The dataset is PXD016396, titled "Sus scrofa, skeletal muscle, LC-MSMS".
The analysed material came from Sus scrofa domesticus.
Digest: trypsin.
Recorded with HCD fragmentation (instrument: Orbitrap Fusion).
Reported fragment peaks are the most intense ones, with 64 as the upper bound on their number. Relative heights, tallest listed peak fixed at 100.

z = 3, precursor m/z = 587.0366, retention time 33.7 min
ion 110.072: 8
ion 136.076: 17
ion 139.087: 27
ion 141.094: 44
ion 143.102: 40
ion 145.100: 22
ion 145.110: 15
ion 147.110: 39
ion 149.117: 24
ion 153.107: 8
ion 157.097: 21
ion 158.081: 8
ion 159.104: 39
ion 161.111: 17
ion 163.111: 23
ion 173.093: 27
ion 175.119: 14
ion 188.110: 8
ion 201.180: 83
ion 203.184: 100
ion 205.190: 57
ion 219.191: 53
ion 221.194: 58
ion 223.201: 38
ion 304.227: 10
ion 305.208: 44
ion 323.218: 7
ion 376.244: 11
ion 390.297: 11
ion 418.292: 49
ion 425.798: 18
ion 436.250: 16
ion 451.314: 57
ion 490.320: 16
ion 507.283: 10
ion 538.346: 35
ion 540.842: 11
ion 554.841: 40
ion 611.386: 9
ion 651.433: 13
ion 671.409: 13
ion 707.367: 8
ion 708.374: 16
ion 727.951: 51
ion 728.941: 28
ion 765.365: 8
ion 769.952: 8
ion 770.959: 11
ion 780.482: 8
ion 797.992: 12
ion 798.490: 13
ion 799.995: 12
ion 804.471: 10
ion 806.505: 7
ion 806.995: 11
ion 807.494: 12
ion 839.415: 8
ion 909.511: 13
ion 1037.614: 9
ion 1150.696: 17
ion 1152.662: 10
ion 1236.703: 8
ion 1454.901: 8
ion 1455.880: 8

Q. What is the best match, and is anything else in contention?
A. [iTRAQ8plex]-LK[iTRAQ8plex]EEISK[iTRAQ8plex] (prob. 0.95)

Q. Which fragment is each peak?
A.
451.314,y1
418.292,b1
305.208,tag ion
554.841,b4^2+
538.346,y2
425.798,b2^2+
490.320,b3^2+
671.409,y6^2+
909.511,y5
651.433,y3
390.297,a1
611.386,b5^2+
780.482,y4

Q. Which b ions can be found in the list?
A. b1, b2, b3, b4 and b5.

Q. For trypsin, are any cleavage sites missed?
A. The count is 1, after K2.

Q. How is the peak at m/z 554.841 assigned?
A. The ion at m/z 554.841 is b4^2+, corresponding to the first 4 residues (LKEE), charge 2+.

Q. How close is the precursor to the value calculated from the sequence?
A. That is an error of -7.9 ppm, since the calculated m/z is 587.0412.